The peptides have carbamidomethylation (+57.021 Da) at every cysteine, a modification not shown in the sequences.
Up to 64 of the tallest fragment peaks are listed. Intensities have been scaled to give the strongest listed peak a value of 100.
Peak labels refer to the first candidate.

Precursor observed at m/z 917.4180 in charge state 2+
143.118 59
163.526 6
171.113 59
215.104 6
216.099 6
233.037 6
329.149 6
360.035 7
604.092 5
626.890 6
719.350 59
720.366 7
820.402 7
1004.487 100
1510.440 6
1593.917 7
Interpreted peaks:
mz,ion
719.350,y6
820.402,y7 +T
1004.487,y9 +PS
171.113,b2 +AV
143.118,a2
215.104,int VD
216.099,int NT
Best match: AVVDNTDDPSTPCSTVR
Assignment confidence: fairly confident, 90%
PTMs: only the fixed ones
Monoisotopic mass: 1832.8211 Da
Explained intensity: 84%
Protein: OPT oligopeptide transporter (SMACR_03063, A0A8S8ZU29)
Organism: Sordaria macrospora
Precursor neutral mass: 1832.821 Da

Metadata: The biological source of the sample is Sordaria macrospora. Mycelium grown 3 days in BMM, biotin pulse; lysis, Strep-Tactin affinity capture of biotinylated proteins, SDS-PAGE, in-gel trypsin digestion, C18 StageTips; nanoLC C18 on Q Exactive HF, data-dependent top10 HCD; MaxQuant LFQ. Experimental condition: material: mycelium, biotin affinity-enriched proteins; medium: Biomalt maize medium. Enzyme: trypsin. Analysis was carried out on Q Exactive HF. Fragment m/z values are singly charged equivalents where a charge could be assigned, and as recorded otherwise.